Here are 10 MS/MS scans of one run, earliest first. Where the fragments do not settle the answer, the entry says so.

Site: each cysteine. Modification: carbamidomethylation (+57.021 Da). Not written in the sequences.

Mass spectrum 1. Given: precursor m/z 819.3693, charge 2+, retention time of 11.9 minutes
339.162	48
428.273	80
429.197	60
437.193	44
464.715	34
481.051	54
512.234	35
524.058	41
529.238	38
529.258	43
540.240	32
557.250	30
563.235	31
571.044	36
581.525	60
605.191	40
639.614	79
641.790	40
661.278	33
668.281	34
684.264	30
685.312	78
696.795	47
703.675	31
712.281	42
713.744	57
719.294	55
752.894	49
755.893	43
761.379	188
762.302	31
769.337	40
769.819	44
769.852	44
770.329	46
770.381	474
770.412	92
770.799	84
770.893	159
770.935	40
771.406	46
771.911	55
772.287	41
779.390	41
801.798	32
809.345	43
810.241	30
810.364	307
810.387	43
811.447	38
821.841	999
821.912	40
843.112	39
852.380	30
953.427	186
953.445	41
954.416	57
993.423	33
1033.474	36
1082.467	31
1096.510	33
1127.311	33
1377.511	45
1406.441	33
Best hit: EVQAEQPSSSS[+79.9663]PRR - 0.70 / EVQAEQPSSS[+79.9663]SPRR - 0.10 / EVQAEQPSS[+79.9663]SSPRR - 0.05
Too few site-determining ions to place the modification firmly.
Peak assignments for the leading candidate:
b3-H2O+ 339.162
y3+ 428.273
a5+ 529.258
b5-NH3+ 540.240
b5+ 557.250
b6-NH3+ 668.281
b6+ 685.312
y12-NH3++ 696.795
y6+ 769.337
precursor-H3PO4++ 770.381
precursor-H2O++ 810.364
b8-NH3+ 852.380
y8+ 953.427

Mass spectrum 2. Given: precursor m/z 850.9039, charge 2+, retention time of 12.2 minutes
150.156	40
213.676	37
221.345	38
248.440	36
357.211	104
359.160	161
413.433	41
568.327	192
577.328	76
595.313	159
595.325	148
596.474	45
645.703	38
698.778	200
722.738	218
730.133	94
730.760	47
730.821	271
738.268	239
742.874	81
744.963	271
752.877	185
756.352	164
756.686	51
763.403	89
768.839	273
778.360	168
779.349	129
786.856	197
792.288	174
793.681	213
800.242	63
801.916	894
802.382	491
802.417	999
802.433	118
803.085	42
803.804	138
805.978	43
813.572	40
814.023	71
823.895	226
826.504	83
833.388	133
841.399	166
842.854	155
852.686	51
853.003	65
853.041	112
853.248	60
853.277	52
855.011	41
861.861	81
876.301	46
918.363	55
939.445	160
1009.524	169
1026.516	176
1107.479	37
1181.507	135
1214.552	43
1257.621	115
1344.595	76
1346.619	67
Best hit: KIDT[+79.9663]HPSPSHSSTVK - 0.25 / KIDTHPS[+79.9663]PSHSSTVK - 0.20 / KIDTHPSPS[+79.9663]HSSTVK - 0.05
Too few site-determining ions to place the modification firmly.
Peak assignments for the leading candidate:
b3+ 357.211
b14-H2O++ 768.839
y14++ 786.856
precursor-H3PO4++ 801.916
precursor-H3PO4++ isotope 802.417
y10+ 1026.516
y12+ 1344.595

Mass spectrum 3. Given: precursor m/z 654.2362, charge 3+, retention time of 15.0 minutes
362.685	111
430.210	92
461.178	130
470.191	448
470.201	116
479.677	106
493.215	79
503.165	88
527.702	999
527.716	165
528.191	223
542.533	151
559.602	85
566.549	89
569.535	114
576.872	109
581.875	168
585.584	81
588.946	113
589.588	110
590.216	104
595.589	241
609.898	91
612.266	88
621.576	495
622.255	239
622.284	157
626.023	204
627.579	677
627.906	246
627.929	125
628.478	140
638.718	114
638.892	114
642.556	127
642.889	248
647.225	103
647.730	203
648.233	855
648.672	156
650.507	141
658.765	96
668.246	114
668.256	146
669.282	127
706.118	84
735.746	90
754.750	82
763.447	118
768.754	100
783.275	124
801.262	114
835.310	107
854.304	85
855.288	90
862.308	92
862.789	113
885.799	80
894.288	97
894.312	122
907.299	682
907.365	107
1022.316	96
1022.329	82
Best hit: GYDRGY[+79.9663]DDRDY[+79.9663]YSR - 0.35 / GY[+79.9663]DRGYDDRDY[+79.9663]YSR - 0.35 / GYDRGY[+79.9663]DDRDYY[+79.9663]SR - 0.10 / GY[+79.9663]DRGYDDRDYY[+79.9663]SR - 0.10
Too few site-determining ions to place the modification firmly.
Peak assignments for the leading candidate:
y6-H2O++ 461.178
y6++ 470.191
y7++ 527.702
y11+++ 542.533
precursor-H3PO4+++ 621.576
b10-NH3++ 638.718
b10++ 647.225
precursor-H2O+++ 648.233
y4+ 668.246
b11++ 768.754
y5+ 783.275
y12-NH3++ 862.308
b7+ 907.299
b8+ 1022.329

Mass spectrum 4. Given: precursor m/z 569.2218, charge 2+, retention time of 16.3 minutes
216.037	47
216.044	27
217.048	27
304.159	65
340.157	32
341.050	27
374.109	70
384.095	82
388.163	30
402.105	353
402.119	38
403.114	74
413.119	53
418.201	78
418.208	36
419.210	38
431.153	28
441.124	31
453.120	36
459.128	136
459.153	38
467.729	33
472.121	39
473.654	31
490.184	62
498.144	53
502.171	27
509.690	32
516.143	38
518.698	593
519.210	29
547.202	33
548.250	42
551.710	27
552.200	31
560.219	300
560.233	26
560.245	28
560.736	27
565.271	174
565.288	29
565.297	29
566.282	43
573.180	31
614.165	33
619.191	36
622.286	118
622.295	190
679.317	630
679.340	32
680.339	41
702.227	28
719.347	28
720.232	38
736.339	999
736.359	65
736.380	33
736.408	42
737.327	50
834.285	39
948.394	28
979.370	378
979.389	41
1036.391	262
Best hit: TGY[+79.9663]GGGFNER - 0.99
Peak assignments:
Y(ph) immonium 216.044
y2+ 304.159
y6++ 340.157
a3+ 374.109
b3-H2O+ 384.095
b3+ 402.105
y3+ 418.208
b4-H2O+ 441.124
b4+ 459.128
y8++ 490.184
b5-H2O+ 498.144
y9-H2O++ 509.690
b5+ 516.143
y9++ 518.698
y4-NH3+ 548.250
precursor-H2O++ 560.219
y4+ 565.271
b6+ 573.180
y5+ 622.295
y6+ 679.317
b7-H2O+ 702.227
b7+ 720.232
y7+ 736.339
b8+ 834.285
y8+ 979.370
y9+ 1036.391

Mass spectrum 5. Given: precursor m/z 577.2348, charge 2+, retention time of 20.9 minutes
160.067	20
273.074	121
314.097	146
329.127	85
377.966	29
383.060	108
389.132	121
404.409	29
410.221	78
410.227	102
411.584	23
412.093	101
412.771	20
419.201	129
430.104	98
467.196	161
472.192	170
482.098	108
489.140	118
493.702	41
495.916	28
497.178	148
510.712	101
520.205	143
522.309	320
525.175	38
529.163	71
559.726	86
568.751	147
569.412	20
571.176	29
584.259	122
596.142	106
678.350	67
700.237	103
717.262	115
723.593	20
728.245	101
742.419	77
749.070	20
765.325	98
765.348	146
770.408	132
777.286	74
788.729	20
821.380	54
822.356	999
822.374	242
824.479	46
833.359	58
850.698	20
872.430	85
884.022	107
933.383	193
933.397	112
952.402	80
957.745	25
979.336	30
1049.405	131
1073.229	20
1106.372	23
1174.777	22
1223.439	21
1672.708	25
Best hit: DSEGY[+79.9663]IYAR - 0.90 / DSEGYIY[+79.9663]AR - 0.05
Too few site-determining ions to place the modification firmly.
Peak assignments for the leading candidate:
b3-H2O+ 314.097
b4+ 389.132
int(EGY[+79.9663]-H2O) 412.093
int(EGY[+79.9663]) 430.104
y7-H2O++ 467.196
y8-H2O++ 510.712
y4+ 522.309
y5+ 765.325
y6+ 822.356
y7-H2O+ 933.383
b8+ 979.336

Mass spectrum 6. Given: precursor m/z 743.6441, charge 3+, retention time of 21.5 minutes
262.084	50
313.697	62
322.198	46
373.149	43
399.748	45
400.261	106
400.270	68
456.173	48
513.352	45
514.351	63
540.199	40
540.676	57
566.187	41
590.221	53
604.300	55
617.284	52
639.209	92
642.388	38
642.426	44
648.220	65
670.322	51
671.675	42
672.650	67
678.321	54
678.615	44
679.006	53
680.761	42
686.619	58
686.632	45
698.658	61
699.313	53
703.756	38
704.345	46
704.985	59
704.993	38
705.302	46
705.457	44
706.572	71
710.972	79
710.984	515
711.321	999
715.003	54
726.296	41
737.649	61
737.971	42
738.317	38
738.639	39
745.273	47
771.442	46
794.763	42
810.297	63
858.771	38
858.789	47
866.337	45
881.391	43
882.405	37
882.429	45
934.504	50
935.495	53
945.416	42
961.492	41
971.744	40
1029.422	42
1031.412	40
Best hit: T[+79.9663]ASETRS[+79.9663]EGSEYEEIPKR - 0.30 / TAS[+79.9663]ETRS[+79.9663]EGSEYEEIPKR - 0.20 / T[+79.9663]ASET[+79.9663]RSEGSEYEEIPKR - 0.10 / T[+79.9663]AS[+79.9663]ETRSEGSEYEEIPKR - 0.05
Too few site-determining ions to place the modification firmly.
Peak assignments for the leading candidate:
y3+ 400.270
y4+ 513.352
y10++ 604.300
b11-H2O++ 639.209
y5+ 642.388
b11++ 648.220
b12-H3PO4++ 680.761
precursor-H3PO4+++ 710.984
precursor-H3PO4+++ isotope 711.321
b6+ 726.296
precursor-H2O+++ 737.649
precursor-NH3+++ 737.971
b13-H3PO4++ 745.273
y6+ 771.442
b14++ 858.789
b15-H3PO4++ 866.337
y7+ 934.504
y15++ 945.416

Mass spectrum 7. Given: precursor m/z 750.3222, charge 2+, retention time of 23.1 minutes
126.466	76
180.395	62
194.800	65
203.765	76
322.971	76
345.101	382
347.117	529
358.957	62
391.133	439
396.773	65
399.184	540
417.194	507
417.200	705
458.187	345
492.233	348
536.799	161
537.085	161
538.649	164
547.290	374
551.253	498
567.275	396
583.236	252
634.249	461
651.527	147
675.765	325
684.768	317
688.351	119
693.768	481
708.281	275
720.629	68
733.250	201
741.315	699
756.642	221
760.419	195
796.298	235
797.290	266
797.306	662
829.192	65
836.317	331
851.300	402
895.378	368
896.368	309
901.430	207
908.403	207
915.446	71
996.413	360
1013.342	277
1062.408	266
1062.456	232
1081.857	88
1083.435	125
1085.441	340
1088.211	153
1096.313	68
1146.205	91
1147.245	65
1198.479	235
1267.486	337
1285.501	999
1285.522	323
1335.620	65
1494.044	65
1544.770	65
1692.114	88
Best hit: LTSDSTVY[+79.9663]DYAGK - 0.80 / LTSDSTVYDY[+79.9663]AGK - 0.20
Too few site-determining ions to place the modification firmly.
Peak assignments for the leading candidate:
b4-H2O+ 399.184
b4+ 417.200
y11-H2O++ 634.249
y12-H2O++ 684.768
y12++ 693.768
precursor-H2O++ 741.315
y6+ 796.298
y8+ 996.413
b9+ 1062.408
y9+ 1083.435
y10+ 1198.479
y11-H2O+ 1267.486
y11+ 1285.501

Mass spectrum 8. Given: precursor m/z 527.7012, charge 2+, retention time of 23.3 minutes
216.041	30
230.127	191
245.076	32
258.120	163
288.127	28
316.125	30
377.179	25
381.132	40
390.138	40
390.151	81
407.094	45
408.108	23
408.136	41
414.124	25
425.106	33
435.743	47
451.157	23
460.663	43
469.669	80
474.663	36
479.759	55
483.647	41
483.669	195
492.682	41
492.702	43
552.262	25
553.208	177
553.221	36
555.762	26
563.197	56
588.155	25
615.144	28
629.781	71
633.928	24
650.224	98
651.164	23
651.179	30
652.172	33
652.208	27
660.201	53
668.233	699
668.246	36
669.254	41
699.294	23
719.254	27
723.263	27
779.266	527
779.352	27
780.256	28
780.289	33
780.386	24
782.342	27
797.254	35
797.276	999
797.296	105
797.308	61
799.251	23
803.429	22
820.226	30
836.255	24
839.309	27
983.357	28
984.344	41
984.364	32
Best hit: AWEDYY[+79.9663]K - 0.65 / AWEDY[+79.9663]YK - 0.35
Too few site-determining ions to place the modification firmly.
Peak assignments for the leading candidate:
Y(ph) immonium 216.041
a2+ 230.127
int(ED) 245.076
b2+ 258.120
y2+ 390.138
y6-NH3++ 483.669
y3+ 553.208
y4-H2O+ 650.224
y4+ 668.233
y5-H2O+ 779.266
y5-NH3+ 780.256
y5+ 797.276
y6+ 983.357
y6+ isotope 984.364

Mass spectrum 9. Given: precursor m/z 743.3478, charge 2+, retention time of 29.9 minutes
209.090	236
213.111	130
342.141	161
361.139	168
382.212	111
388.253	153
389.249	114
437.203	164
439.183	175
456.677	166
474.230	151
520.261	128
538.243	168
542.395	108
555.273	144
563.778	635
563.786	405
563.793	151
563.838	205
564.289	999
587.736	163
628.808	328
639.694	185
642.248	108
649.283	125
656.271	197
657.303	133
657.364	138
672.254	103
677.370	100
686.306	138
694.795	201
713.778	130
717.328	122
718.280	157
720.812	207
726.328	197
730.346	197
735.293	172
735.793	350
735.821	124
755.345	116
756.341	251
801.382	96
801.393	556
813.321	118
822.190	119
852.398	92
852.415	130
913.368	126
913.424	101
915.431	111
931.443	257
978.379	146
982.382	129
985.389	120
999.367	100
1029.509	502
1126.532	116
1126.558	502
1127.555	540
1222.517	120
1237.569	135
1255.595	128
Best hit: ETEPVEAY[+79.9663]VIQK - 0.99
Peak assignments:
y3+ 388.253
b4-H2O+ 439.183
b5-H2O+ 538.243
y9-NH3++ 555.273
y9++ 563.778
y5+ 730.346
b7+ 756.341
y6+ 801.393
y7-NH3+ 913.424
b8+ 999.367
y8+ 1029.509
y9+ 1126.558
y9+ isotope 1127.555
y10-H2O+ 1237.569
y10+ 1255.595

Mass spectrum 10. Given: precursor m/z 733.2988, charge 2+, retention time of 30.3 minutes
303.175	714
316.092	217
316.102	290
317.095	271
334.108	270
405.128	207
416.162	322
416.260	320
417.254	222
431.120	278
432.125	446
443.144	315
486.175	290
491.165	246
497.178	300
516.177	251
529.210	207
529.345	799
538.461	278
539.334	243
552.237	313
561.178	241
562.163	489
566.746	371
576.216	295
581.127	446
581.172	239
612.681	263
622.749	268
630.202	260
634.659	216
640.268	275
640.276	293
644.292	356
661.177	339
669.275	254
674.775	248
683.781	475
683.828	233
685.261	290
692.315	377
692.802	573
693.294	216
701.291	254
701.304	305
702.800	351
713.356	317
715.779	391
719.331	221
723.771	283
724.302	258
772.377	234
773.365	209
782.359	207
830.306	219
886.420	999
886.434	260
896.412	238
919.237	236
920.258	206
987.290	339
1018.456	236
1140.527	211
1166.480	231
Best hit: EGM[+15.9949]DMNY[+79.9663]IIQR - 0.95
Peak assignments:
y2+ 303.175
b3-H2O+ 316.092
b3+ 334.108
y3+ 416.260
b4-H2O+ 431.120
b5-CH4SO+ 516.177
y4+ 529.345
b5-H2O+ 562.163
y8++ 566.746
y9++ 640.268
y5+ 772.377
y6+ 886.420
b7-H2O+ 919.237

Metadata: The origin of the sample is Homo sapiens. The sample: strain: HEK293T; material: cell lysate; extract: TiO2 phosphopeptide enrichment. The peptides come from proteins digested with trypsin.